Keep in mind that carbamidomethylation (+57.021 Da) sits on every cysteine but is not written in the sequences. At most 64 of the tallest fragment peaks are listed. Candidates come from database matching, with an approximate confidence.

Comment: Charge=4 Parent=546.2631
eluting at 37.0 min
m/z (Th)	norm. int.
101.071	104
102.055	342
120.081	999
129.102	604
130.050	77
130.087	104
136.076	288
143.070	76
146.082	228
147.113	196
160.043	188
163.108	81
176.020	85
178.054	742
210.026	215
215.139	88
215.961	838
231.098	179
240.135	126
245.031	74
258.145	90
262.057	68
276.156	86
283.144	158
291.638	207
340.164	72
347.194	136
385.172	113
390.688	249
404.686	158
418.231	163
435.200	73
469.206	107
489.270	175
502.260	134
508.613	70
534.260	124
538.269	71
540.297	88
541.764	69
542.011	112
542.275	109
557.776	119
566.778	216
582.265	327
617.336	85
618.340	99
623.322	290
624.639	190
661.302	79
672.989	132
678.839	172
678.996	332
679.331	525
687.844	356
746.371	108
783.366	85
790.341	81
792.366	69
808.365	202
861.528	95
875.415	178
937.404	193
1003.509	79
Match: FYRDPEEIEKEEQAAAEK [very strong]
Calculated mass: 2181.0226 Da
Precursor error: +0.3 ppm
Backbone bonds with an ion: 16 of 17
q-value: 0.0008
Order not shown by the fragments: R3-D4
Assignments:
Imm-Q 101.071
Imm-E 102.055
Imm-F 120.081
y1-H2O+ 129.102
y1-NH3+ 130.087
Imm-Y 136.076
y1+ 147.113
y2-H2O+ 258.145
y2+ 276.156
a2+ 283.144
b4++ 291.638
b5++ 340.164
y3+ 347.194
b6++ 404.686
y4+ 418.231
YRD internal 435.200
b7++ 469.206
y5+ 489.270
y9++ 502.260
y14+++ 534.260
parent-H2O++++ 541.764
parent-NH3++++ 542.011
y10-H2O++ 557.776
y10++ 566.778
b4+ 582.265
y11++ 623.322
y16+++ 624.639
b5-H2O+ 661.302
y12-H2O++ 678.839
y17+++ 678.996
b5+ 679.331
y12++ 687.844
y7+ 746.371
b12++ 783.366
b6+ 808.365
y8+ 875.415
b7+ 937.404
y9+ 1003.509

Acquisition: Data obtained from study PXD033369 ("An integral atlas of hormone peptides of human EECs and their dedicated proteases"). Sampled organism(s): Homo sapiens. Sample conditions: genotype: wild type. Was there a digestion step? No, the peptides were measured without protease treatment. Measured on Orbitrap Exploris 480.